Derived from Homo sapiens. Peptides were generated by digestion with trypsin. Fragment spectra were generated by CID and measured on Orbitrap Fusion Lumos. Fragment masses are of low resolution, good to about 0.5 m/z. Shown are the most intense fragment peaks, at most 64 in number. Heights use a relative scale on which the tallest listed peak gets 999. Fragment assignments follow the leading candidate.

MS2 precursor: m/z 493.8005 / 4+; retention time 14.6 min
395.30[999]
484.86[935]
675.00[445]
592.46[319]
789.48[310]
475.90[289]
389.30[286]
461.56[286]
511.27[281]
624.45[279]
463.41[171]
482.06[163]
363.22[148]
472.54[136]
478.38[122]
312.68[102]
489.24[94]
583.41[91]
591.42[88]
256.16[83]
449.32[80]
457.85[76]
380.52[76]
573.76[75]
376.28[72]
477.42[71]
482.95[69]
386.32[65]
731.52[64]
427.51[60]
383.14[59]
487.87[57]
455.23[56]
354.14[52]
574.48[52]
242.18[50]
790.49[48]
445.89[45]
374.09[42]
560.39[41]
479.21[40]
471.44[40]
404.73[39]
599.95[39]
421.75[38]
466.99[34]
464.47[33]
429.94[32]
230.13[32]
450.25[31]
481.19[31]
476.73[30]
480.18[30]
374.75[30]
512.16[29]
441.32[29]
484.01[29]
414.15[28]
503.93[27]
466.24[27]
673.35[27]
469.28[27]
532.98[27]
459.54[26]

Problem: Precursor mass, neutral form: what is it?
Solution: Evaluating 4 × (m/z − 1.00728) gives 1971.173 Da.

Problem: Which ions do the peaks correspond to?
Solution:
376.28,y(1) +K(tmt)
463.41,y(2) +S
591.42,y(3) +Q
789.48,y(5) +PT
675.00,y(8)^2 +TTK(tmt)
731.52,y(9)^2 +L
511.27,b(3) +(tmt)-SGH
256.16,b(3)^2
312.68,b(4)^2 +L
363.22,b(5)^2 +T
592.46,b(7)^2 +TK(tmt)
461.56,b(9)^3 +PT
583.41,b(7)-H2O^2
395.30,y(5)^2 or b(7)^3
624.45,b(4) or y(7)^2
464.47,y(2) 13C
512.16,b(3) 13C
790.49,y(5) 13C

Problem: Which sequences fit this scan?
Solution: (tmt)-SGHLTTK(tmt)PTQSK(tmt) (very high)

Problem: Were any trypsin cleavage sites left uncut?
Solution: It has none.